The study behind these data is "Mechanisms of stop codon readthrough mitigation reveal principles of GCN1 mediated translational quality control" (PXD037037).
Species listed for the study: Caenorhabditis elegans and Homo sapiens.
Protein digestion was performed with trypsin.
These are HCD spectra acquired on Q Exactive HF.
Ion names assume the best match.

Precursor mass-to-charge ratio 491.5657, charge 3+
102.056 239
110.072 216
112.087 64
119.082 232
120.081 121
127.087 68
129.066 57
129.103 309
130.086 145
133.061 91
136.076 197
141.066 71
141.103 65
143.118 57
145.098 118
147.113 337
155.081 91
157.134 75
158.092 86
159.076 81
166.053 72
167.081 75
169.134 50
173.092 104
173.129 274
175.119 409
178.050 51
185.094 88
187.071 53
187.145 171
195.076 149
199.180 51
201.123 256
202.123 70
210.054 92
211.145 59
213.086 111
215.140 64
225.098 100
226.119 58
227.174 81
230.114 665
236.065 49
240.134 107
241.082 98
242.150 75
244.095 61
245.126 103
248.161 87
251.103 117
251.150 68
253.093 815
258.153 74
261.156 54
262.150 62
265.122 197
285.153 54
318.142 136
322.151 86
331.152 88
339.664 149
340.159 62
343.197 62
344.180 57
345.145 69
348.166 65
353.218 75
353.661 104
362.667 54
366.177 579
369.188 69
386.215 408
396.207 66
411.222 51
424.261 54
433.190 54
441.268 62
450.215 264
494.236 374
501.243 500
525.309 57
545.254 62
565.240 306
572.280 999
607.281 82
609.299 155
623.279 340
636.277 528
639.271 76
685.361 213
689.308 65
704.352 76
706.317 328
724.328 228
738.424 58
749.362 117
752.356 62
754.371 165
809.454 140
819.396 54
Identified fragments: {"imm. E": 102.056, "imm. H": 110.072, "imm. R-17": 112.087, "y1-17": 158.092, "y1": 175.119, "a2": 225.098, "b2": 253.093, "y2": 322.151, "ETL internal": 344.180, "b3-18": 348.166, "b6-18^2+": 353.661, "b6^2+": 362.667, "b3": 366.177, "y3-64": 386.215, "y3-17": 433.190, "y3": 450.215, "b4": 494.236, "y4-64": 501.243, "y9-18^2+": 545.254, "y4": 565.240, "y5-64": 572.280, "b5": 623.279, "y5": 636.277, "y6-64": 685.361, "b6-18": 706.317, "b6": 724.328, "y6": 749.362, "b7-18": 819.396}
Putative peptide: DHIQETLADQM(+15.99)R
Assignment confidence: firm
Formula: C59H97N19O23S; Precursor mass error: +1.9 ppm; Share of listed intensity explained: 50%; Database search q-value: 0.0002; From protein: Protein containing ALS2cr12 (ALS2CR12) signature (ddn-1, Q95Q93); Residues: 359-370; Organism: Caenorhabditis elegans; Stretches of unproven order: D1-H2